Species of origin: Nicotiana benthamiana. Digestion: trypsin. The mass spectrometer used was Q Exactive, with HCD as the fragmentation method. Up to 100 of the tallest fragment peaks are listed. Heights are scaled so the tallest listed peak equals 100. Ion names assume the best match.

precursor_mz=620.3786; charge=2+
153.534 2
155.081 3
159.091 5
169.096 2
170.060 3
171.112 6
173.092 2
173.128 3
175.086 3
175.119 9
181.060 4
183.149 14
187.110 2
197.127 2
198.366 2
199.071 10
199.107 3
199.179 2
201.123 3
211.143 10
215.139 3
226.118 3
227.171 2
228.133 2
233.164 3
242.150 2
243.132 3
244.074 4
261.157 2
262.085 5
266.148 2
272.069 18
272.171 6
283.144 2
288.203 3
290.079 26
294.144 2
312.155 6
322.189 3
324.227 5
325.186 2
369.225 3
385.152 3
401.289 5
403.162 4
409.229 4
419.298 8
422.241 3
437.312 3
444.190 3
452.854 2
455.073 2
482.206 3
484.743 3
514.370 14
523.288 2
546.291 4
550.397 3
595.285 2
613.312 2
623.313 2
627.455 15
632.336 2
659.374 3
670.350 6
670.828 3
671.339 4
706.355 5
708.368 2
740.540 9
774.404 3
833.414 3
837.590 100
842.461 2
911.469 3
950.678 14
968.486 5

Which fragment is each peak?
175.119 -> y1, 288.203 -> y2, 401.289 -> y3, 514.370 -> y4, 627.455 -> y5, 740.540 -> y6, 837.590 -> y7, 419.298 -> y7(2+), 950.678 -> y8, 290.079 -> b2, 403.162 -> b3, 272.069 -> b2-18, 385.152 -> b3-18, 482.206 -> b4-18, 595.285 -> b5-18, 708.368 -> b6-18, 262.085 -> a2, 183.149 -> internal LP-28, 211.143 -> internal LP, 324.227 -> internal LPL, 437.312 -> internal LPLI, 550.397 -> internal PLIII

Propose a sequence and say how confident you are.
EC[+57.0215]LPLIIILR (very strong, 99%)

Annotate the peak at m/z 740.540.
At m/z 740.540: y6, corresponding to the last 6 residues (LIIILR), charge 1+.

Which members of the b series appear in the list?
b2 and b3.